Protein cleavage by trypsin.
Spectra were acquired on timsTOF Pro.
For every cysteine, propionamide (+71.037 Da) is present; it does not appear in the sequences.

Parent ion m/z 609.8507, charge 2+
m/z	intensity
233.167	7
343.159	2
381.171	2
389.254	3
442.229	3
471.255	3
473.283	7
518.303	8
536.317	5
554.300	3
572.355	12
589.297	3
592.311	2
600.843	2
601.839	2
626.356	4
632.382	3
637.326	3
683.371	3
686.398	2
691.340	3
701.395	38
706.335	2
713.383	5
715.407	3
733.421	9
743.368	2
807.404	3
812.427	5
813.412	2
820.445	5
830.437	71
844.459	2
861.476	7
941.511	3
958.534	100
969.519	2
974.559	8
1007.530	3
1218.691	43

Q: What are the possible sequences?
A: FLKEEVNIAR
How sure: 99%
Could also be: none found

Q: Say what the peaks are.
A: a2 at 233.17 | internal EVN at 343.16 | b3 at 389.25 | y8-NH3++ at 471.26 | y4 at 473.28 | b4 at 518.30 | y9++ at 536.32 | y5 at 572.36 | precursor-H2O++ at 600.84 | y6 at 701.40 | y7-H2O at 812.43 | y7-NH3 at 813.41 | y7 at 830.44 | y8-NH3 at 941.51 | y8 at 958.53 | precursor at 1218.69

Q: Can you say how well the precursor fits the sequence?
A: The theoretical value, m/z 609.8457, yields a relative error of +8.2 ppm.

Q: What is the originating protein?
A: Neuronal-specific septin-3 (SEPTIN3, Q9UH03), residues 153 to 162.

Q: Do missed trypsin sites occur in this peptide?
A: Missed cleavage count: 1; located after K3.